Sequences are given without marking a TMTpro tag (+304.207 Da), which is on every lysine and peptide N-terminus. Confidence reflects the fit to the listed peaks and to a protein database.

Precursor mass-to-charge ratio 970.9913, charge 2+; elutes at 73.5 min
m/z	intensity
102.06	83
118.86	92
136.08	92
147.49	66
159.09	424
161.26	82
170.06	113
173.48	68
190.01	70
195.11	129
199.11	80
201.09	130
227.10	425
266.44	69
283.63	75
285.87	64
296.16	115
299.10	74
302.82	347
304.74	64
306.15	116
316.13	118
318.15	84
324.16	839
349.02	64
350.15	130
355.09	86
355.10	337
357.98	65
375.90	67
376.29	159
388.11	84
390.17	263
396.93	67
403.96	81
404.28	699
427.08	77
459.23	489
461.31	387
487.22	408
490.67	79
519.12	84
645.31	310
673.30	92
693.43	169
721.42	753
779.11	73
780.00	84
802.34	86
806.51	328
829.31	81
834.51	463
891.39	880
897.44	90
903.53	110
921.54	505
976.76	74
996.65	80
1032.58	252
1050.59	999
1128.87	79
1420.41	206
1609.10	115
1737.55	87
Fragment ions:
891.39 → y7
404.28 → b1 +V
461.31 → b2 +G
721.42 → b4 +PY
834.51 → b5 +I
921.54 → b6 +S
1050.59 → b7 +E
201.09 → y2-18
903.53 → b6-18
1032.58 → b7-18
376.29 → a1
693.43 → a4
806.51 → a5
195.11 → PP internal
199.11 → EP-28 internal
227.10 → EP internal
306.15 → EPP-18 internal
316.13 → WE internal
318.15 → GPY internal
324.16 → EPP internal
350.15 → YW internal
390.17 → PEY internal
487.22 → PPEY internal
673.30 → PPEYW internal
802.34 → PPEYWE internal
102.06 → Imm-E
136.08 → Imm-Y
159.09 → Imm-W
Possible sequences: {"VGPYISEPPEYWEA": 0.90}
Elemental formula: C86[13C]7H130N16[15N]2O27 | Intensity explained: 69% | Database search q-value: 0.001 | Residues whose order the peaks leave open: P3-Y4, P8-A14

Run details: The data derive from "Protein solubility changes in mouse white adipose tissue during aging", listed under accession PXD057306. Origin (species): Mus musculus. Digestion: trypsin. Fragmentation by HCD; spectra measured on Q Exactive HF.